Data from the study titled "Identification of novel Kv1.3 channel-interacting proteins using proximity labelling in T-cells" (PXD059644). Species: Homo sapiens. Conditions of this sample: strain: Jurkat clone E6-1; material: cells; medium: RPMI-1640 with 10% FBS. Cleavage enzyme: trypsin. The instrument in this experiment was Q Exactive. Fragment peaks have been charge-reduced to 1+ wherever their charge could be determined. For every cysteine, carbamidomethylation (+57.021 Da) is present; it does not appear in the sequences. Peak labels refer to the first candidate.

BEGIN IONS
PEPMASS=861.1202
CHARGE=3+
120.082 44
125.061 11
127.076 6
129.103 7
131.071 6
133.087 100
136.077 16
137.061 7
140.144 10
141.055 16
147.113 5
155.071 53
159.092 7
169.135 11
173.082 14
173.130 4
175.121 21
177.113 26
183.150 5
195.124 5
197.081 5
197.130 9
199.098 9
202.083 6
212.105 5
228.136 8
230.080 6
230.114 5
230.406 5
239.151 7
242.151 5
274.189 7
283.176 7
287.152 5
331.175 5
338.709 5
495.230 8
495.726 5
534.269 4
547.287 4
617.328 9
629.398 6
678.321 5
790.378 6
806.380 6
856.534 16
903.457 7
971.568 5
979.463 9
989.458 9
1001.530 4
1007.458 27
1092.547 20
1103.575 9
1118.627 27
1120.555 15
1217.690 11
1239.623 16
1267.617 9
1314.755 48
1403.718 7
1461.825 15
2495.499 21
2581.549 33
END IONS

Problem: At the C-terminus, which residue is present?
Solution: Arginine, i.e. R.

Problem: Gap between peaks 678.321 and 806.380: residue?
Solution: Delta = 128.059; match: glutamine (Q) (residue mass 128.059).

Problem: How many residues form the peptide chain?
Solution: 22 amino acid residues.

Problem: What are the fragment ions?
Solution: y11 at 1314.755 | F immonium at 120.082 | b9 at 1007.458 | y9 at 1118.627 | y1 at 175.121 | a10 at 1092.547 | a11 at 1239.623 | y7 at 856.534 | y12 at 1461.825 | b10 at 1120.555 | y10 at 1217.690 | b9-H2O at 989.458 | b11 at 1267.617 | a9 at 979.463 | b9-H2O²⁺ at 495.230 | b7 at 806.380 | y5 at 629.398 | b6 at 678.321 | y8 at 971.568 | b9-NH3²⁺ at 495.726 | b4 at 534.269

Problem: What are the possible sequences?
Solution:
1. REFTGSQNSIFPVFDNLLLLDR - 0.99

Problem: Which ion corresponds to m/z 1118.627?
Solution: Ion y9 is the peak at m/z 1118.627: the last 9 residues (FDNLLLLDR), charge 1+.

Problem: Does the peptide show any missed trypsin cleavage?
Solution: Missed sites: 1, after R1.